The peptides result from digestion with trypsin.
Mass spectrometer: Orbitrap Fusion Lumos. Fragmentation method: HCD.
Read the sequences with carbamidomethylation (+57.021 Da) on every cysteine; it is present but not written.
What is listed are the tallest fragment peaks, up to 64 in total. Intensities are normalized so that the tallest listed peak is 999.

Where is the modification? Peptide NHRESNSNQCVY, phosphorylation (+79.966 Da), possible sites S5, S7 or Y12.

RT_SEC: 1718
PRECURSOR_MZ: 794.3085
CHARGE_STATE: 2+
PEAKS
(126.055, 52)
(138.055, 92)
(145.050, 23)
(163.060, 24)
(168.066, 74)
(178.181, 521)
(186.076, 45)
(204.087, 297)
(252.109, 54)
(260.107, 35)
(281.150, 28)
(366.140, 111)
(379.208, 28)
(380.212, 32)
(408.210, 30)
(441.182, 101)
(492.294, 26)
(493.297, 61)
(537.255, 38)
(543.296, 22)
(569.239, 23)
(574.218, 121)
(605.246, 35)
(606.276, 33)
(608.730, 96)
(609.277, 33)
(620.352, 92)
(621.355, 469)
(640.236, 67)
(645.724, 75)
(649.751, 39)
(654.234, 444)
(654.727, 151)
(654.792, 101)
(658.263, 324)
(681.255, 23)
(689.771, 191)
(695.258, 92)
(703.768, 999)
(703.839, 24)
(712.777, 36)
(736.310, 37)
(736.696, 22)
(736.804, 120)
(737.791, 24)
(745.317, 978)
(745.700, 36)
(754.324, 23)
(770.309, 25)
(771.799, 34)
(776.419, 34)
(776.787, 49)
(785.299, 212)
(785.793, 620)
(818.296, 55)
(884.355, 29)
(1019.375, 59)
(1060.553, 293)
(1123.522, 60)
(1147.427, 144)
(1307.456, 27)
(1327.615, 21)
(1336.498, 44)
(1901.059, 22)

Modification at S5 explains y6 at 770.309, b6 at 818.296 and y7 at 884.355; modification at S7 does not. Modification at S5 explains b10++ at 654.234, b11++ at 703.768 and b9 at 1147.427; modification at Y12 does not. The site is S5, that is, NHRES[+79.9663]NSNQCVY.

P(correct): 98%
Interpreted peaks:
703.768,b11++
745.317,parent-H3PO4++
785.793,parent-NH3++
654.234,b10++
785.299,parent-H2O++
1147.427,b9
574.218,b9++
441.182,y3
695.258,b11-NH3++
645.724,b10-NH3++
1019.375,b8
818.296,b6
252.109,b2
1336.498,y10
537.255,b4
260.107,internal CV
605.246,b10-H3PO4++
606.276,b5-H3PO4
380.212,a3
408.210,b3
884.355,y7
281.150,y2
1307.456,b10
770.309,y6
569.239,y4